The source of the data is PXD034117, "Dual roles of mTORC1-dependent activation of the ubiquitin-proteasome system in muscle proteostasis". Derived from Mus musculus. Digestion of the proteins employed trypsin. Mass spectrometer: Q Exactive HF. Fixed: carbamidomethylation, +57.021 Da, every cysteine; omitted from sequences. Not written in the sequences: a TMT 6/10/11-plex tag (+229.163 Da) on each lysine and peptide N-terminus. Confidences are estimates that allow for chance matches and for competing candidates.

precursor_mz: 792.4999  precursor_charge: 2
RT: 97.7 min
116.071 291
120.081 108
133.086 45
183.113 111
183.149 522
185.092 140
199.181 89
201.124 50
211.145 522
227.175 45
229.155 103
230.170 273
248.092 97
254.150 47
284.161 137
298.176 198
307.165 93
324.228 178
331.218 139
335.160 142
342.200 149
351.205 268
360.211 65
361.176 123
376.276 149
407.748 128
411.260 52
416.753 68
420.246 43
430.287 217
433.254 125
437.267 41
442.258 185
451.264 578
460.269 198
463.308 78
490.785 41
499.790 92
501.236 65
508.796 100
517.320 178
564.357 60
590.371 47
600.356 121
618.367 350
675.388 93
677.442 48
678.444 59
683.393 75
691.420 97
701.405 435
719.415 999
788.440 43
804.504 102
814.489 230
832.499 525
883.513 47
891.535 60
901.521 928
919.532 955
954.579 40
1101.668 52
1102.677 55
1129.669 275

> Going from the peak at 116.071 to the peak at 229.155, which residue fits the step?
Gap of 113.084 observed, consistent with residue mass 113.084 for leucine or isoleucine (L/I).

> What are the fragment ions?
719.415  b5
919.532  b7
901.521  b7-H2O
832.499  b6
211.145  y2-H2O
701.405  b5-H2O
618.367  b4
116.071  y1
1129.669  b9
230.170  whole tag
814.489  b6-H2O
430.287  b2
298.176  int. ISP
517.320  b3
324.228  y3-H2O
185.092  int. SP
331.218  b1
600.356  b4-H2O
183.113  int. IS-H2O
229.155  y2
804.504  a6
691.420  a5
199.181  int. LL-CO
891.535  a7
1102.677  a9 iso1
1101.668  a9
411.260  int. ISPL
201.124  int. IS
590.371  a4
227.175  int. LL

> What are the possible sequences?
TVSTTISPLLLIP
Est. probability: 99%